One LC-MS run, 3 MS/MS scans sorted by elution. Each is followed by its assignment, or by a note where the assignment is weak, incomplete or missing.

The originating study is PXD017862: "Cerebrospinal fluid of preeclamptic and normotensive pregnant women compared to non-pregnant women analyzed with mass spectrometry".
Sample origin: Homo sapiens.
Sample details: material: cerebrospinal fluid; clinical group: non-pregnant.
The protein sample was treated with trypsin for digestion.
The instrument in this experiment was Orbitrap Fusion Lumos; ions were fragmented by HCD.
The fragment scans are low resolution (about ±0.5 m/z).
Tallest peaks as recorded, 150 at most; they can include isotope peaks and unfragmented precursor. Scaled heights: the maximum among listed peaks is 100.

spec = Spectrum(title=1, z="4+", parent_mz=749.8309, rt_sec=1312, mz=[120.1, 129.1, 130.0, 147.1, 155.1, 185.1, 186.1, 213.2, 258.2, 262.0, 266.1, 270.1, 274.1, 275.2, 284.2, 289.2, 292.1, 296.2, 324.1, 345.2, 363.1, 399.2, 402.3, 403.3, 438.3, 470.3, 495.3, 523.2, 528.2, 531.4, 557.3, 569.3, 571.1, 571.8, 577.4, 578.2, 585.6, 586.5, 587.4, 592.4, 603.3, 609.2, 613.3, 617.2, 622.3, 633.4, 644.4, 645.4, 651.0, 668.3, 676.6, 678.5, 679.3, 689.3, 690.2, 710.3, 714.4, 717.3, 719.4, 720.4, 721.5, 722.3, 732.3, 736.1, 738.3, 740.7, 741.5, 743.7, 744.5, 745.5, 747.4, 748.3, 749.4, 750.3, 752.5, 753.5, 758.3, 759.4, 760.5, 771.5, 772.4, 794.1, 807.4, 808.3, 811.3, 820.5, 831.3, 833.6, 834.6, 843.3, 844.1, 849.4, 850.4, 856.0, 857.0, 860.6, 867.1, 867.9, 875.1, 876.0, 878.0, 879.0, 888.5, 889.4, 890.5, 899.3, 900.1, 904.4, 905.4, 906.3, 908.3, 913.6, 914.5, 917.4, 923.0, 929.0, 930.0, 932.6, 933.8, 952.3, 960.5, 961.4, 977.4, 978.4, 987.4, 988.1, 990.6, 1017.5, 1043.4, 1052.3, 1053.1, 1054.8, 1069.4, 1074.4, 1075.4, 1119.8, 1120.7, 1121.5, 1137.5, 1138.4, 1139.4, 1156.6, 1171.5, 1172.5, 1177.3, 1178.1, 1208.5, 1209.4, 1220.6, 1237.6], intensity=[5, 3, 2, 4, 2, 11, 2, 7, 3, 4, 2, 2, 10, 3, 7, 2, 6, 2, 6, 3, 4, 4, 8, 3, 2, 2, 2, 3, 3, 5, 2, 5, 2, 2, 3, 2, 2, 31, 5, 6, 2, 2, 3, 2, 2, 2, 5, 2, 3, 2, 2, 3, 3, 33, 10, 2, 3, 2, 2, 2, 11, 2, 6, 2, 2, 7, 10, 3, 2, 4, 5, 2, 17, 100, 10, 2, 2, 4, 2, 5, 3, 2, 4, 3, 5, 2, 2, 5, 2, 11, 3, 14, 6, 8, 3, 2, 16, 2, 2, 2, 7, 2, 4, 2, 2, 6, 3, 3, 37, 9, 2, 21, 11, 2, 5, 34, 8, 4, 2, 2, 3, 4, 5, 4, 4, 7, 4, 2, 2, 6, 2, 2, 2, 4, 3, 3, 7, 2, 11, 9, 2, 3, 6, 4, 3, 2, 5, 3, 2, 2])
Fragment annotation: 905.4 = y27^3; 929.0 = y28^3; 586.5 = y11^2; 913.6 = b19^2; 867.1 = y26^3; 849.4 = b17^2; 185.1 = a2; 843.3 = y25^3; 402.3 = y4; 1120.7 = y22^2; 284.2 = b3; 213.2 = b2; 878.0 = b18^2; 1171.5 = y11; 1052.3 = y21^2; 531.4 = y5; 644.4 = y6; 1074.4 = y10; 759.4 = y7; 1172.5 = y11 13C; 147.1 = y1; 745.5 = parent-18^4; 888.5 = y8; 399.2 = b4; 987.4 = y20^2; 990.6 = b21^2; 1177.3 = b24^2; 1075.4 = y10 13C; 345.2 = y3; 129.1 = y1-18; 1119.8 = b23^2; 403.3 = y4 13C; 1220.6 = y24^2; 470.3 = b5; 668.3 = b7-18; 760.5 = y7 13C; 645.4 = y6 13C; 889.4 = y8 13C; 1017.5 = y9; 557.3 = b6
Best hit: DPADASEAHESSSRGEAGAPGEEDIQ[Deamidated]GPTK [98%]
Observed mass: 2995.294 Da

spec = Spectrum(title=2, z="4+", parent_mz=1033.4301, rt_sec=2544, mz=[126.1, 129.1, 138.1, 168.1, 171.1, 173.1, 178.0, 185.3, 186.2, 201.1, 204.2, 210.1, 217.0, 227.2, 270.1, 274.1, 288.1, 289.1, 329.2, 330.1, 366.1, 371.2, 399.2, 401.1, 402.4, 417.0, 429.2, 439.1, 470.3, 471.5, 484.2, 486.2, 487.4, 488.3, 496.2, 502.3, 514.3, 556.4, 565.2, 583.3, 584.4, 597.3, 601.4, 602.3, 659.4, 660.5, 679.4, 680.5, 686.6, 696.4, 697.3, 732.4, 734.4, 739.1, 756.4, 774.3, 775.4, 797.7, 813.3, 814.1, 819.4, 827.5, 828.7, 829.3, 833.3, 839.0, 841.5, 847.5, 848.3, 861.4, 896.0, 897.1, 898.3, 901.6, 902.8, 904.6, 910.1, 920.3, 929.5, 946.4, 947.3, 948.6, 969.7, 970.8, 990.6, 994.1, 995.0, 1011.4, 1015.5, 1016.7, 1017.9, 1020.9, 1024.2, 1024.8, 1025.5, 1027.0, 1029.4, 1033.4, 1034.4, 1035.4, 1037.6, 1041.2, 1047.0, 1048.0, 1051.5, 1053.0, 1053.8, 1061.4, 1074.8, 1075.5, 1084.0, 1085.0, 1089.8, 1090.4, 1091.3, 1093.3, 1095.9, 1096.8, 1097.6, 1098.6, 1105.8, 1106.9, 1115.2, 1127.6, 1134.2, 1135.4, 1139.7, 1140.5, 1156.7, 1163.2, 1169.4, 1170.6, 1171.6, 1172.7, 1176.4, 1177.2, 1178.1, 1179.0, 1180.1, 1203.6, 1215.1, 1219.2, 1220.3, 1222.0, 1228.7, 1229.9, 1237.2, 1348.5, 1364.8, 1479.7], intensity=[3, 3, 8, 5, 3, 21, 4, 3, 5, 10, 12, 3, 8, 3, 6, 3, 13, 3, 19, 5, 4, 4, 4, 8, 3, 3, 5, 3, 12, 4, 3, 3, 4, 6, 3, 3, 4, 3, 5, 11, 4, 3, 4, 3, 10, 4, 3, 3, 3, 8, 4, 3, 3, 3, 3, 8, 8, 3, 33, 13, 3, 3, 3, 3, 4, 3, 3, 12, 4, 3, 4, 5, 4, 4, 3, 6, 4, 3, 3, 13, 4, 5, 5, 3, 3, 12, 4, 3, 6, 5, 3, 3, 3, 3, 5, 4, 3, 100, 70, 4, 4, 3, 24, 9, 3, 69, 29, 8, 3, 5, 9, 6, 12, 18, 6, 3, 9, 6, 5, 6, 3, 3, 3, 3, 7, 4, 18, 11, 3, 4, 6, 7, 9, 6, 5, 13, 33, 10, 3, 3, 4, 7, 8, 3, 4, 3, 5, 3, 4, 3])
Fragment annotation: 1053.0 = y31^3; 1178.1 = y23^2; 813.3 = b23^3; 173.1 = a2; 329.2 = y3; 1139.7 = y33^3; 288.1 = b3; 1177.2 = y34^3 or b34^3; 946.4 = y10; 847.5 = y17^2; 994.1 = y20^2; 470.3 = b5-18; 583.3 = b6-18; 201.1 = b2; 659.4 = y7; 1095.9 = y32^3; 696.4 = b7-18; 774.3 = y8; 1061.4 = y11; 1219.2 = b23^2; 270.1 = b3-18; 488.3 = b5; 947.3 = y10 13C; 399.2 = b4-18; 601.4 = b6; 660.5 = y7 13C; 697.3 = b7-18 13C; 756.4 = y8-18; 1479.7 = y29^2; 1051.5 = y21^2; 827.5 = b8-18; 1348.5 = y14
Best hit: TVSEALLMEPTDDGNTTPRN[Deamidated]HGVDDDGDDDGDDGGTDGPR selected as M+1 [65%] or TVSEALLMEPTDDGN[Deamidated]TTPRNHGVDDDGDDDGDDGGTDGPR selected as M+1 [20%]
Observed mass: 4129.691 Da (M+1 peak)

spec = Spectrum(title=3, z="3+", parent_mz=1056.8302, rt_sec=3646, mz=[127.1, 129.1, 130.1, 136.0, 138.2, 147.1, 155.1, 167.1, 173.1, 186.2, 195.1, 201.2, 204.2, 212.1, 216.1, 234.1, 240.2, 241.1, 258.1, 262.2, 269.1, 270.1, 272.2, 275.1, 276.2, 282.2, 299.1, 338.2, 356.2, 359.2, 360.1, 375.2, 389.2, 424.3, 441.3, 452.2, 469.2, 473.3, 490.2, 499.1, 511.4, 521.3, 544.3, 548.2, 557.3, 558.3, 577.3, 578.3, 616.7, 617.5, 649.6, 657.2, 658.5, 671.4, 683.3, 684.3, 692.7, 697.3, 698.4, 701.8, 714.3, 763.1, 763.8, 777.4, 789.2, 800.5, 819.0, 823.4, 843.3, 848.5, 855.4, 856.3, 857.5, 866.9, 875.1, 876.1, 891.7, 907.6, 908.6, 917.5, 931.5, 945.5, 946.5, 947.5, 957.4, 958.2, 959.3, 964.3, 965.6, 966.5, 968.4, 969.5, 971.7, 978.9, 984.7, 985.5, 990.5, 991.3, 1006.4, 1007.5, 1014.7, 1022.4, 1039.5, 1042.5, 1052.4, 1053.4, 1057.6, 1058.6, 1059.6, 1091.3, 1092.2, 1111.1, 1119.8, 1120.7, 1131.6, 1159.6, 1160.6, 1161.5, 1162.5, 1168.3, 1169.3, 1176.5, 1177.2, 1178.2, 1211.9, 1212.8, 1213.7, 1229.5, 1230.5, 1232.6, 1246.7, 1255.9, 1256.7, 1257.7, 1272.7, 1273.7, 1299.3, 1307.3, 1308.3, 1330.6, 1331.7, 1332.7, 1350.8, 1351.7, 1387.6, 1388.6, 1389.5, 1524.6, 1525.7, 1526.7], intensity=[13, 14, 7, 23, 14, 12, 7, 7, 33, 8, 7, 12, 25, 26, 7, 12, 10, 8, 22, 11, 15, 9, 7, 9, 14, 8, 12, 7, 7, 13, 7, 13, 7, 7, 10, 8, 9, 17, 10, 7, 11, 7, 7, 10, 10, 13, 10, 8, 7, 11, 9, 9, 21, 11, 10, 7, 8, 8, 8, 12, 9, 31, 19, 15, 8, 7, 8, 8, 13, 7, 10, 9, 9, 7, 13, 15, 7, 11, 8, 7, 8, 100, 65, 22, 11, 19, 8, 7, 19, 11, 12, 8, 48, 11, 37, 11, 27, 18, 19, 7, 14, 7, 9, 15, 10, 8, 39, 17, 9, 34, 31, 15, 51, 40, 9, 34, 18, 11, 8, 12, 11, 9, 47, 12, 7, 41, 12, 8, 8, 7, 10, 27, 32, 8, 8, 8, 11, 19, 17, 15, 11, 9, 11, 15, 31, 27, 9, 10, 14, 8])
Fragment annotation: 1119.8 = y20^2 or y9; 1091.3 = y19^2; 173.1 = a2; 763.1 = y13^2; 1387.6 = y12; 1255.9 = y23^2; 1388.6 = y12 13C; 136.0 = imm(Y); 1006.4 = y8; 1307.3 = y24^2; 473.3 = y4-17; 1042.5 = y18^2; 876.1 = y15^2; 1330.6 = y11; 276.2 = y2; 375.2 = y3; 843.3 = y7; 201.2 = b2; 147.1 = y1; 1331.7 = y11 13C; 1350.8 = y25^2; 1524.6 = y13; 577.3 = y5; 240.2 = b3-18; 490.2 = y4; 469.2 = b5; 452.2 = b5-17; 931.5 = b10; 891.7 = b18^2; 1007.5 = y8 13C; 800.5 = b9-17
Best hit: SLGPNSCSANGPGLYLIHGPNLYCYSDVEK [99%]
Observed mass: 3167.469 Da